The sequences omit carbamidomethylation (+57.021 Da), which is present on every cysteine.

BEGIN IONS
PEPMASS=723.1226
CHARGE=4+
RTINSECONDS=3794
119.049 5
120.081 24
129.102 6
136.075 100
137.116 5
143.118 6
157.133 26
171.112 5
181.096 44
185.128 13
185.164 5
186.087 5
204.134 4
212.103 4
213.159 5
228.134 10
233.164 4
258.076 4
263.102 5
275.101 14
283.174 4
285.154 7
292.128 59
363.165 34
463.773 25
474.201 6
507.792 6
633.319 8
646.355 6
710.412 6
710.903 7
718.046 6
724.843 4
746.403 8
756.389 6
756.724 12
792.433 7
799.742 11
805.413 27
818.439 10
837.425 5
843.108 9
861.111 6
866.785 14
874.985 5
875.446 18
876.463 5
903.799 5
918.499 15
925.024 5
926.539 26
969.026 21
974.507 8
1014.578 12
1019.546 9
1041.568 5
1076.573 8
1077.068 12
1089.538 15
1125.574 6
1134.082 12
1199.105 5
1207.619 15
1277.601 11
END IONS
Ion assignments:
y2: 204.134
y8: 926.539
y8++: 463.773
y9: 1041.568
y11++: 646.355
y12++: 710.412
y14++: 818.439
y15++: 874.985
y16++: 918.499
y17++: 969.026
y18++: 1019.546
y19++: 1076.573
y19+++: 718.046
y20++: 1134.082
y20+++: 756.389
y21++: 1207.619
y21+++: 805.413
y22+++: 843.108
y23+++: 866.785
b2: 292.128
b3: 363.165
y1-H2O: 129.102
y20-NH3++: 1125.574
y21-NH3++: 1199.105
b2-NH3: 275.101
internal-LG-CO: 143.118
internal-AI-CO: 157.133
internal-LG: 171.112
internal-AI: 185.128
internal-NL: 228.134
internal-FD: 263.102
internal-NLG: 285.154
immonium F: 120.081
immonium Y: 136.075
y20+++ isotope: 756.724
y19++ isotope: 1077.068
Leading candidate: YQAIFDNTTSLTDKHLDPIRENLGK, firm, 99%
Modifications: none
Formula: C127H201N35O42
Theoretical neutral mass: 2888.4668 Da
Error: -1.9 ppm
Explained intensity: 71%
Bond coverage: 15 of 24
Protein: Receptor-interacting serine/threonine-protein kinase 1 (RIPK1, Q13546)
Position in protein: 572-596
Protein's organism: Homo sapiens
Precursor neutral mass: 2888.461 Da
Stretches of unproven order: Y1-Q2, T12-D13, H15-L16, P18-L23, G24-K25

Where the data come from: This one is from Homo sapiens. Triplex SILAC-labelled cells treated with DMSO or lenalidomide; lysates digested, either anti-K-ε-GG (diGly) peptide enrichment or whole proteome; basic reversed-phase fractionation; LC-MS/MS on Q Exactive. Sample conditions: extract: whole proteome; method: triplex SILAC (light/medium/heavy), basic reversed-phase fractionation, Q Exactive; silac mix: light lenalidomide 1 uM, medium lenalidomide 10 uM, heavy DMSO; fraction: 16. enzyme=trypsin. Fragmented by HCD.